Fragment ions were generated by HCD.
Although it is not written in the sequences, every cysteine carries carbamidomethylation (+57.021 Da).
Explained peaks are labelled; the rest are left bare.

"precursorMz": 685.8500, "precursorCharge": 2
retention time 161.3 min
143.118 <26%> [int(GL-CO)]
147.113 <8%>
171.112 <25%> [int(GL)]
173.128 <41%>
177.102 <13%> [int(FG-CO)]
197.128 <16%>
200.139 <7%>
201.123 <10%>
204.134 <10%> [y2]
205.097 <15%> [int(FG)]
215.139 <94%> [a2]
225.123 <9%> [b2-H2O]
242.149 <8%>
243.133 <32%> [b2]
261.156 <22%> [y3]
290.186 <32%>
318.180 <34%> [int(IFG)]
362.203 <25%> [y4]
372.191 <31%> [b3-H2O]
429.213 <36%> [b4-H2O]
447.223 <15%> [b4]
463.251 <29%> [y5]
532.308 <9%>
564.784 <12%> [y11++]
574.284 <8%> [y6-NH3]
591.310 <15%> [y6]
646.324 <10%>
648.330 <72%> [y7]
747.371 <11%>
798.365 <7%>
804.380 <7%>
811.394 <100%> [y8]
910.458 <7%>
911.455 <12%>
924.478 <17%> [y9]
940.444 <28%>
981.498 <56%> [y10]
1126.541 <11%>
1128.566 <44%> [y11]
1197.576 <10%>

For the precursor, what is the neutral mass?
1369.685 Da. Working: subtract the proton mass 1.00728 from the m/z, then multiply by 2.

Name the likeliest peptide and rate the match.
EIFGLYGQTTGKG, 0.99

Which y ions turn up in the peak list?
y2, y3, y4, y5, y6, y7, y8, y9, y10 and y11.

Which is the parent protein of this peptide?
Small COPII coat GTPase SAR1A (SAR1A, Q9NR31), residues 149 to 161.

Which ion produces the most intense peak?
The m/z 811.394 peak is y8, meaning the last 8 residues (YGQTTGKG), charge 1+.

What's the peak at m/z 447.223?
It is b4 at m/z 447.223: the first 4 residues (EIFG), charge 1+.